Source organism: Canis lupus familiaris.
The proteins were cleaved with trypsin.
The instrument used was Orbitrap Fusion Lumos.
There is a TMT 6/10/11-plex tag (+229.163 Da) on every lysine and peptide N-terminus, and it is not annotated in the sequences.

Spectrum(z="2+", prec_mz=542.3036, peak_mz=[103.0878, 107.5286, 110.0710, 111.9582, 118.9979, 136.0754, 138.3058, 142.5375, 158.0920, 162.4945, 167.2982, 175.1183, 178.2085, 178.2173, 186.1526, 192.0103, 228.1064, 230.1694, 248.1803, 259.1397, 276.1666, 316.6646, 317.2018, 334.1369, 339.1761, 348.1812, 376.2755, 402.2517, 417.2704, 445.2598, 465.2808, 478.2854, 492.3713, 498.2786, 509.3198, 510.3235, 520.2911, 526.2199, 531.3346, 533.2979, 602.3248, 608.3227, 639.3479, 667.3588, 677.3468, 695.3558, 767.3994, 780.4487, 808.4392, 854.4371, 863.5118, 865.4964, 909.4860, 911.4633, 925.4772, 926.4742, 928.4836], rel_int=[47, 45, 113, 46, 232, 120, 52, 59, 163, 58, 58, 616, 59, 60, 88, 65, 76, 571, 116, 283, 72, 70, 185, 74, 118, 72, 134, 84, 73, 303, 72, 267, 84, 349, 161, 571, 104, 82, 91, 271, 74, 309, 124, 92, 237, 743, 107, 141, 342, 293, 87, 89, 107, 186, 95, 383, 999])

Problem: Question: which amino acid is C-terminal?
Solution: The residue is arginine (R).

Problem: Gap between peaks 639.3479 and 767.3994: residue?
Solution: A gap of 128.0515 fits glutamine (Q), residue mass 128.0586.

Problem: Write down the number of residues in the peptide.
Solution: Its length is 7 residues.

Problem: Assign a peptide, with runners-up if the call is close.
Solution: SQYSLTR, 99%

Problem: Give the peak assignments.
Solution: 695.3558 = b4, 175.1183 = y1, 230.1694 = intact tag, 808.4392 = b5, 608.3227 = b3, 445.2598 = b2, 259.1397 = y2-NH3, 533.2979 = precursor-H2O++, 677.3468 = b4-H2O, 317.2018 = b1, 158.0920 = y1-NH3, 780.4487 = a5, 639.3479 = y5, 136.0754 = Y immonium, 767.3994 = y6, 909.4860 = b6, 667.3588 = a4, 276.1666 = y2

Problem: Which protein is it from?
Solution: E2 ubiquitin-conjugating enzyme (UBE2Q1, A0A8P0SL73), residues 391 to 397.

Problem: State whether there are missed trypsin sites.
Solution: None present.

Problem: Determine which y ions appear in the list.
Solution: y1, y2, y5 and y6.

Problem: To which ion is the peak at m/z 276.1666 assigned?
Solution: For m/z 276.1666, the assignment is y2: the last 2 residues (TR), charge 1+.